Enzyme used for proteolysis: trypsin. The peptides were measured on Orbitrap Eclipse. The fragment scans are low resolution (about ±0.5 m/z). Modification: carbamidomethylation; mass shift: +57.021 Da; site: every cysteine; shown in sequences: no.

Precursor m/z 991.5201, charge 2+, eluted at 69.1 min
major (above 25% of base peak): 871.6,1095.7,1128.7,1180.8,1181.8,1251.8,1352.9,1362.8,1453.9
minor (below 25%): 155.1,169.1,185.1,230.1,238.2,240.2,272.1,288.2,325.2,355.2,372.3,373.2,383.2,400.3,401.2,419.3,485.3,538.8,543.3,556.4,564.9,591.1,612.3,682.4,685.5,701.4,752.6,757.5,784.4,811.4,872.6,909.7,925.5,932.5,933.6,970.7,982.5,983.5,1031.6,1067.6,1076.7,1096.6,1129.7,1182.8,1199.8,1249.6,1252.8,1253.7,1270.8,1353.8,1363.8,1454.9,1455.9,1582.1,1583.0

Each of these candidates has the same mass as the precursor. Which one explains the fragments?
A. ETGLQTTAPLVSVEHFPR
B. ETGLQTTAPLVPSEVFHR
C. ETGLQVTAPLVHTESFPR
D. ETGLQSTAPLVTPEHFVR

Pick A, ETGLQTTAPLVSVEHFPR. The counts of b and y ions that match are 15 for A, 10 for B, 9 for C and 5 for D.

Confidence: confident
Annotated peaks: b3 288.2, b4 401.2, y3 419.3, y4 556.4, y10++ 591.1, b6-H2O 612.3, y5 685.5, y6 or b8-H2O 784.4, y7 871.6, y7 isotope 872.6, y8 970.7, parent-H2O++ 982.5, y10 1180.8, y10 isotope 1181.8, y11 1251.8, y11 isotope 1252.8, y12 1352.9, y12 isotope 1353.8, y13 1453.9, y13 isotope 1454.9, y14 1582.1, y14 isotope 1583.0